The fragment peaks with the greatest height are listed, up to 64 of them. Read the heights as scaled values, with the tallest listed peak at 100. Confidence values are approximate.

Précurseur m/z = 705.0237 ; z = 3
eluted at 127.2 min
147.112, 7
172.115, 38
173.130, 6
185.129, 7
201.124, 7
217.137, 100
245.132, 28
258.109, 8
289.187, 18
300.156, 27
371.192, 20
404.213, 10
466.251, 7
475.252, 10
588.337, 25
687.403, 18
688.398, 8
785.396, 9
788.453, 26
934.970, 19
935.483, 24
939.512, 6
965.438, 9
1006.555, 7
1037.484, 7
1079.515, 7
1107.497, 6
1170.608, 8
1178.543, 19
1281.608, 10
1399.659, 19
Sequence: MLADLAVNDAAAFTVLADAAK, carrying a sodium ion in place of a proton (+21.982 Da) at an undetermined site
Certainty: 0.90
Protein match: Large ribosomal subunit protein bL20 (rplT, Q8DV20)
Peaks accounted for: y1 at 147.112 | internal LA at 185.129 | y2-NH3 at 201.124 | a2 at 217.137 | b2 at 245.132 | internal ADA at 258.109 | y3 at 289.187 | internal LAD at 300.156 | internal ADLA at 371.192 | y4 at 404.213 | y5 at 475.252 | y6 at 588.337 | y7 at 687.403 | y16^2 at 785.396 | y8 at 788.453 | y19^2 at 934.970 | b9 at 965.438 | y10 at 1006.555 | a11 at 1079.515 | b11 at 1107.497 | b12 at 1178.543

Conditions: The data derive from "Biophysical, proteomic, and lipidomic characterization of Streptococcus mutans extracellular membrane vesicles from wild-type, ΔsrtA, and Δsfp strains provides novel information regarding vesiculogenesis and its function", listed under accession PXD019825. The sample was obtained from Streptococcus mutans serotype C. Recorded for this sample: material: cytoplasmic membrane; medium: Terleckyj defined medium; genotype: sfp deletion. enzyme=trypsin. Spectra from Q Exactive HF.